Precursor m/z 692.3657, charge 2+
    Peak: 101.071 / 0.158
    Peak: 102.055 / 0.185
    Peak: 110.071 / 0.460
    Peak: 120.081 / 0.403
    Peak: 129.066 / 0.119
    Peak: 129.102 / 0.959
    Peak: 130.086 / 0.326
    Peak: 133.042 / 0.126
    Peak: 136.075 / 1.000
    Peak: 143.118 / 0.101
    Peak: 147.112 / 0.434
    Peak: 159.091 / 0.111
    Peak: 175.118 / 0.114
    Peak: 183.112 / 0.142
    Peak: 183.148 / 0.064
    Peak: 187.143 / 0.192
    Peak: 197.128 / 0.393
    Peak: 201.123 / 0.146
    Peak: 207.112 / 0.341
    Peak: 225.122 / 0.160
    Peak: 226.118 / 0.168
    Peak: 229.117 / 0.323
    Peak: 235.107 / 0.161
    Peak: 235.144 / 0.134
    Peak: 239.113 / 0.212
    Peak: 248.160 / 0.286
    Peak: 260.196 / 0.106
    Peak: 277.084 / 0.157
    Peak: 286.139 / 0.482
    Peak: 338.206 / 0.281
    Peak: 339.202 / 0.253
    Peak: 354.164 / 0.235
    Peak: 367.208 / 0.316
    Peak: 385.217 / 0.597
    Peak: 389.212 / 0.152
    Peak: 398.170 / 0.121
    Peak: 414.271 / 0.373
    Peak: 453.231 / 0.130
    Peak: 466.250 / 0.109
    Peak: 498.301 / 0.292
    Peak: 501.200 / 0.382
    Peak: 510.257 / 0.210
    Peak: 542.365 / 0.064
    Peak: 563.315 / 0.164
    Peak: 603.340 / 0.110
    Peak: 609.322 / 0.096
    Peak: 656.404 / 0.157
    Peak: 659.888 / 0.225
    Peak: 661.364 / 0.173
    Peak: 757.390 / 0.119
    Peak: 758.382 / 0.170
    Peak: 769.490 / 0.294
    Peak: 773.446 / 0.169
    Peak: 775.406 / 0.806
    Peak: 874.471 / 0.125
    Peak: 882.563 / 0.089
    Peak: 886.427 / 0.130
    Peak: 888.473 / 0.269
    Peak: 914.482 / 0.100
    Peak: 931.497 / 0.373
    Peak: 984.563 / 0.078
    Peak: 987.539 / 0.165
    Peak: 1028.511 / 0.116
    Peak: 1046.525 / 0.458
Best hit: (-17.03)-QILDGVNYLHTK (99%)
Molecular formula: C63H98N16O19
Precursor error: -1.9 ppm
Protein: Death-associated protein kinase 2 (DAPK2, Q9UIK4)
Protein positions: 132-143
Observed mass: 1382.717 Da
Stretches of unproven order: Q1-I2
Annotation:
y1	147.112
y2	248.160
y3	385.217
y4	498.301
y5	661.364
y6	775.406
y7	874.471
y8	931.497
y8^2+	466.250
y9	1046.525
b2	225.122
b3	338.206
b4	453.231
b5	510.257
b6	609.322
b8	886.427
y1-H2O	129.102
y1-NH3	130.086
y3-H2O	367.208
y6-H2O	757.390
y6-NH3	758.382
y9-H2O	1028.511
b2-H2O	207.112
a2	197.128
internal LD-CO	201.123
internal LD	229.117
internal HT	239.113
internal LDG	286.139
imm(Q)	101.071
imm(H)	110.071
imm(Y)	136.075

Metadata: Species sampled: Homo sapiens. Acquired with HCD fragmentation.